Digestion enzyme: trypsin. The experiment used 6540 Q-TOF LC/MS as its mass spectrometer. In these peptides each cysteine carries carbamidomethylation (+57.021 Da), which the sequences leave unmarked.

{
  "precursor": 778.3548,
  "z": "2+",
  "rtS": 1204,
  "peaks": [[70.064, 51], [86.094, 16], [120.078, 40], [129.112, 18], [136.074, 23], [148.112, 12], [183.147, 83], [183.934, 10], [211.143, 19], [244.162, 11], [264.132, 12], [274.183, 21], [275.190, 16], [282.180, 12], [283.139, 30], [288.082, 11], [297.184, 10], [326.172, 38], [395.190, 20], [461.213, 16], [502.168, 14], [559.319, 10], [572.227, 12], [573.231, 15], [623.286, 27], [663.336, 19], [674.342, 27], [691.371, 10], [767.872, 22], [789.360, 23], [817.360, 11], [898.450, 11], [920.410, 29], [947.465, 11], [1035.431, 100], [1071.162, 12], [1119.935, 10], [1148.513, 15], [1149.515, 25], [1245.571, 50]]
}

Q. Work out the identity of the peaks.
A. imm(P) = 70.06 | imm(L/I) = 86.09 | a_1+ = 120.08 | imm(R) = 129.11 | imm(Y) = 136.07 | internal-PI-CO = 183.15 | internal-PI = 211.14 | y_2+ = 274.18 | a_2+ = 283.14 | internal-DDG = 288.08 | internal-PID = 326.17 | y_7++ = 395.19 | y_5+ = 559.32 | internal-PIDMD = 572.23 | y_11++ = 623.29 | y_6+ = 674.34 | y_7+ = 789.36 | y_8+ = 920.41 | y_9+ = 1035.43 | y_10+ = 1148.51 | y_11+ = 1245.57

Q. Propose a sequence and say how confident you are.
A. FYPIDMDDGVEVR
Est. probability: 99%
Also possible: none

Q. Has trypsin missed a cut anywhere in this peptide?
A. There are none.

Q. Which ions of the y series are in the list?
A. y2, y5, y6, y7, y8, y9, y10 and y11.

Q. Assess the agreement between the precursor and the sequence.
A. Against the calculated m/z of 778.3585, the error is -4.8 ppm.